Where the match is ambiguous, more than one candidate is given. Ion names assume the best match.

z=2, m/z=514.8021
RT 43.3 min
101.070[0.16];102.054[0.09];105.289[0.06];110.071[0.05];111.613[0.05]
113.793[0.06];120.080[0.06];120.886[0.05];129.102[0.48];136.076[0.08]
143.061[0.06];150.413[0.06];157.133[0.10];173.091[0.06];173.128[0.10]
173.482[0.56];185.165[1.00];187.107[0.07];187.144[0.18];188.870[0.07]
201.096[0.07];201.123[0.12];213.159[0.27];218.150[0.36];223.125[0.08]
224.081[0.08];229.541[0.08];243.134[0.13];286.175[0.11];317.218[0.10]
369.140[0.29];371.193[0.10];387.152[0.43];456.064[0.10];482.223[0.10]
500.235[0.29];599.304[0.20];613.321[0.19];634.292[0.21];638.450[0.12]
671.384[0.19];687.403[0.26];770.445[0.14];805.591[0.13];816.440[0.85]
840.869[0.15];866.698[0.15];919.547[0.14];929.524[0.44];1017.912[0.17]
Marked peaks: 101.07 is Imm-Q, 102.05 is Imm-E, 185.17 is a2, 201.12 is y2-NH3, 213.16 is b2, 218.15 is y2, 317.22 is y3, 369.14 is internal EEQ-H2O, 371.19 is internal EQL, 387.15 is internal EEQ, 500.24 is internal LEEQ, 599.30 is b5, 687.40 is y6, 816.44 is y7, 929.52 is y8
Leading candidate: VLEEQLVKA
Confidence: 0.99
Runners-up: none close
Modified residues: none | Elemental formula: C46H81N11O15 | Monoisotopic mass: 1027.5914 Da | Share of listed intensity explained: 53% | Cleavages seen: 6 of 8 | Source protein: Alpha-(1,6)-fucosyltransferase (FUT8, Q9BYC5) | Precursor neutral mass: 1027.590 Da | Order not fixed by the main ion series: E4-Q5, K8-A9

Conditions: Sample species: Homo sapiens. Recorded for this sample: run type: fraction series; strain: SK-N-MC expressing HLA-A*02:01; material: cells; health: Ewing sarcoma; treatment: untreated; extract: HLA class I peptides (bb7.2 immunoprecipitation); fraction: 5. The peptides went into the measurement without being digested by a protease. What were the spectra measured on? Orbitrap Fusion.